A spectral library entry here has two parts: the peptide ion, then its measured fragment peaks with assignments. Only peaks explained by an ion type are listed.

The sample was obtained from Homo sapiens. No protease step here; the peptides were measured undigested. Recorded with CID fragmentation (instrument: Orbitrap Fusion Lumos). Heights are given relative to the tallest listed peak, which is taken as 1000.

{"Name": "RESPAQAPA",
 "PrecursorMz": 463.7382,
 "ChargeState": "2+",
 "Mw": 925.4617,
 "peaks": [[169.0968, 11, "y2-H2O"], [187.1074, 458, "y2"], [258.1442, 169, "y3"], [370.6870, 65, "b7^2"], [373.1819, 23, "b3"], [386.2022, 11, "y4"], [410.7004, 13, "b8-NH3^2"], [419.2139, 109, "b8^2"], [541.2709, 21, "b5"], [554.2944, 22, "y6"], [669.3307, 319, "b6"], [723.3411, 17, "b7-NH3"], [740.3677, 1000, "b7"]]}
Confidence: 99%

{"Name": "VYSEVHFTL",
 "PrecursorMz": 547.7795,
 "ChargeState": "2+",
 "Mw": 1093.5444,
 "peaks": [[235.1433, 245, "a2"], [263.1382, 235, "b2"], [366.1794, 147, "internal-EVH"], [407.7079, 72, "y7-H2O^2"], [473.2246, 202, "b8-H2O^2"], [482.2280, 154, "b8^2"], [517.2759, 82, "y4"], [616.3392, 62, "y5"], [745.3879, 40, "y6"], [814.4070, 100, "y7-H2O"], [832.4178, 1000, "y7"], [963.4557, 127, "b8"], [995.4882, 37, "y8"]]}
Confidence: 99%

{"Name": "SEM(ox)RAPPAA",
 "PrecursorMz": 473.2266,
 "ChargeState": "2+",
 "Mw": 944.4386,
 "peaks": [[189.0866, 19, "a2"], [217.0814, 31, "b2"], [258.1442, 101, "y3"], [344.6567, 29, "b6^2"], [355.1967, 850, "y4"], [384.1782, 27, "b7-H2O^2"], [393.1836, 223, "b7^2"], [419.6968, 157, "b8-H2O^2"], [426.2347, 31, "y5"], [428.7017, 1000, "b8^2"], [441.2276, 61, "prec-CH4SO^2"], [520.2184, 61, "b4"], [591.2547, 906, "b5"], [688.3061, 142, "b6"], [729.3721, 144, "y7"], [856.3950, 26, "b8"]]}
Confidence: 99%